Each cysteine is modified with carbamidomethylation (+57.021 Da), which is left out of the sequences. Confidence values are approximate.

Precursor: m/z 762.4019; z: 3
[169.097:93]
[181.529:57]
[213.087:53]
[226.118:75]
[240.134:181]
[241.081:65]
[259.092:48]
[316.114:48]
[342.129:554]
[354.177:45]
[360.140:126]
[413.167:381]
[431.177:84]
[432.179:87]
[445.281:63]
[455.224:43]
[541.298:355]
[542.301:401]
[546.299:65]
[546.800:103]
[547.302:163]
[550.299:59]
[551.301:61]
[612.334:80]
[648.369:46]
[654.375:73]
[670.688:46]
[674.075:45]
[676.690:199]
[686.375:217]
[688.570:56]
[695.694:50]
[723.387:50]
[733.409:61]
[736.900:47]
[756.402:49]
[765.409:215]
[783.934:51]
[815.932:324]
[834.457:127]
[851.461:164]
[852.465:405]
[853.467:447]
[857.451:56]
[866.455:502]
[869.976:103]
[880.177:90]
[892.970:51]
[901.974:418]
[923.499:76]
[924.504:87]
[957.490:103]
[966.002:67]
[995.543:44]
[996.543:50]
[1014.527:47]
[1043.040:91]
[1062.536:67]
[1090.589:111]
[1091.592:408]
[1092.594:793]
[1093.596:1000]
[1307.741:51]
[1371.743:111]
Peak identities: 1062.54 y10, 1371.74 y13, 686.38 y13^2, 736.90 y14^2, 765.41 y15^2, 815.93 y16^2, 866.46 y17^2, 901.97 y18^2, 966.00 y19^2, 1014.53 y20^2, 676.69 y20^3, 1043.04 y21^2, 695.69 y21^3, 1307.74 y13-CH4SO, 654.38 y13-CH4SO^2, 733.41 y15-CH4SO^2, 783.93 y16-CH4SO^2, 834.46 y17-CH4SO^2, 857.45 y17-H2O^2, 869.98 y18-CH4SO^2, 892.97 y18-H2O^2, 957.49 y19-NH3^2, 240.13 b3-H2O, 354.18 internal GPQA, 455.22 internal PASQA
ID: VTGPQATTGTPLVTM[+15.9949]RPASQAGK
Assignment confidence: 90%
Modified residues: oxidation on M15
Molecular formula: C96H165N29O33S
Cleavages seen: 10 of 22
Protein match: Host cell factor 1 (HCFC1, P51610)
Residues: 489-511
Measured neutral mass: 2284.184 Da
Residues the ladder does not order: V1-T2, P11-V13, T14-K23

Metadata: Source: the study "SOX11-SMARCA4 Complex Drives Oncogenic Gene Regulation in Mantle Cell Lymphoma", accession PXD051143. The sample material stems from Homo sapiens. Protein digestion was performed with trypsin. Instrument used: Orbitrap Fusion Lumos. Fragmentation used: HCD.